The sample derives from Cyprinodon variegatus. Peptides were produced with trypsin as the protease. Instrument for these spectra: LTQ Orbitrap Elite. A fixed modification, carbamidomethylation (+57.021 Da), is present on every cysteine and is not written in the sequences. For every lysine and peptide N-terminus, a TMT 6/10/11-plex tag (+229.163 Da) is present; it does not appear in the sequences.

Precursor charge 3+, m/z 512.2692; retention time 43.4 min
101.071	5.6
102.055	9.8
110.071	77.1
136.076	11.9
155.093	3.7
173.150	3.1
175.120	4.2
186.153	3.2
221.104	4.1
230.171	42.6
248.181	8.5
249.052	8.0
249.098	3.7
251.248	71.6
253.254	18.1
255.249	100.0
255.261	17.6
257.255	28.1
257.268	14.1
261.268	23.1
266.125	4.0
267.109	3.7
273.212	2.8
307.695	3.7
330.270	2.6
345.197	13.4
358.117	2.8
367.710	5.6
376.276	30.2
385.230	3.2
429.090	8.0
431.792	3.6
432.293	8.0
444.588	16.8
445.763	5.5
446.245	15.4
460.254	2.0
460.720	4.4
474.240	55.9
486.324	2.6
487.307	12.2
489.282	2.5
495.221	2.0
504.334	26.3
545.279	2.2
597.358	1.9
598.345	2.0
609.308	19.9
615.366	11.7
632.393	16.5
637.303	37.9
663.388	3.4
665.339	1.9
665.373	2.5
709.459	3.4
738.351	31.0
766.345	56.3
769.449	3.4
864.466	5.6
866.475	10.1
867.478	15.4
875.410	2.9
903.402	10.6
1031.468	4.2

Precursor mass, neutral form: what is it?
It comes to 1533.786 Da, via (m/z − 1.00728) × 3.

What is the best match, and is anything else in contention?
DEYEHQQK
How sure: 99%
Also possible: n/a

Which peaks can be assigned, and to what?
immonium Q 101.071
immonium E 102.055
immonium H 110.071
immonium Y 136.076
cleaved tag 230.171
int. EH-18 249.098
int. HQ 266.125
int. EH 267.109
b1 345.197
y1 376.276
y4^2 385.230
a2 446.245
b2 474.240
y2-18 486.324
y2-17 487.307
y2 504.334
a3 609.308
y3-17 615.366
y3 632.393
b3 637.303
a4 738.351
b4 766.345
y4 769.449
a5 875.410
b5 903.402
b6 1031.468

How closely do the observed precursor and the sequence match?
The calculated m/z comes out at 512.2682, for an error of +1.9 ppm.

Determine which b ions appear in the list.
b1, b2, b3, b4, b5 and b6.